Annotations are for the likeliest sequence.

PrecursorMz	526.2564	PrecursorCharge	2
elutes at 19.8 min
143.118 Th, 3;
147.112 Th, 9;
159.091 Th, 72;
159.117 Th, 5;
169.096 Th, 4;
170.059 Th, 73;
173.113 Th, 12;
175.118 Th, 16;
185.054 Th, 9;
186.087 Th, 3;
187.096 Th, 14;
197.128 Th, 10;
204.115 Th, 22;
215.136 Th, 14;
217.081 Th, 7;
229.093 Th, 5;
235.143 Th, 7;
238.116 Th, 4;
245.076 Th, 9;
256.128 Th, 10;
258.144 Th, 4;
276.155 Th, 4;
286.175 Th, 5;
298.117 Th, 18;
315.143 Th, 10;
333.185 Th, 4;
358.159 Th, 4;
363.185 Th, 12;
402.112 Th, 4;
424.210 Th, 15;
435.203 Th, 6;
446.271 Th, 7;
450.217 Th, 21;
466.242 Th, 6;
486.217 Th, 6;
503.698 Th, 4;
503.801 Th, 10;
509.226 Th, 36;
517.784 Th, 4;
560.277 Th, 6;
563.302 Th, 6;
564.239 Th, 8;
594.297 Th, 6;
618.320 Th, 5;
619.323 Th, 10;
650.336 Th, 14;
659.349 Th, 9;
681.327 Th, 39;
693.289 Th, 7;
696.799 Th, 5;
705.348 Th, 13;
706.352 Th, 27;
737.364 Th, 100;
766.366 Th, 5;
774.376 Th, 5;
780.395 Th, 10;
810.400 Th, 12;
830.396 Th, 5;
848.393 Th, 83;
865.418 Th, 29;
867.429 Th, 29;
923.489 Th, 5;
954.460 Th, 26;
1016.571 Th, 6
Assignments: y1 +K = 147.112; y2 +E = 276.155; y3 +S = 363.185; y4 +S = 450.217; y5 +I = 563.302; y6 +S = 650.336; y7 +S = 737.364; y8 +Q = 865.418; b2 +WQ = 315.143; y2-H2O = 258.144; y8-NH3 = 848.393; y8-H2O(2+) = 424.210; b2-NH3 = 298.117; int SE = 217.081; W immonium = 159.091
Hits:
1. WQSSISSEK, very strong
Mods: none
Theoretical neutral mass: 1050.4982 Da
Mass error: +0.1 ppm
Backbone bonds with an ion: 8 of 8
Observed mass: 1050.498 Da

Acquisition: Organism of origin: Arabidopsis thaliana. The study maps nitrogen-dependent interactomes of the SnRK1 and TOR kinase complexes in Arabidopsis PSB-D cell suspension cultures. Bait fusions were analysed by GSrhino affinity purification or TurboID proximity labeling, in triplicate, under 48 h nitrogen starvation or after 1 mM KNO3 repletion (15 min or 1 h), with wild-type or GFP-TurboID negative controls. Experimental condition: strain: PSB-D cell culture; material: cell suspension culture cells. Digestion protease: trypsin. The instrument in this experiment was Q Exactive.